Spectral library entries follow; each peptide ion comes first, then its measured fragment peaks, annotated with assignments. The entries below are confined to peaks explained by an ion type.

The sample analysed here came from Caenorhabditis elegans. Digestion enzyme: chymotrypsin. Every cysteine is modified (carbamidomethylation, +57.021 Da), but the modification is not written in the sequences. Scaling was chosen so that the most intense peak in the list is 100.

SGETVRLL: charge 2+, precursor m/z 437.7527
#1 102.055:21% imm(E)
#2 112.087:3% imm(R-NH3)
#3 117.066:22% a2
#4 132.102:12% y1
#5 145.061:37% b2
#6 245.186:4% y2
#7 256.093:6% b3-H2O
#8 274.103:7% b3
#9 292.202:14% y5-H2O(2+)
#10 357.139:3% b4-H2O
#11 357.224:11% internal TVR
#12 384.261:10% y3-NH3
#13 401.287:29% y3
#14 470.308:4% internal TVRL
#15 486.267:5% internal ETVR
#16 500.355:34% y4
#17 583.393:4% y5-H2O
#18 601.402:100% y5
#19 630.320:6% b6
#20 712.432:15% y6-H2O
#21 730.444:26% y6
#22 769.455:12% y7-H2O
#23 787.465:26% y7
Match confidence: almost certain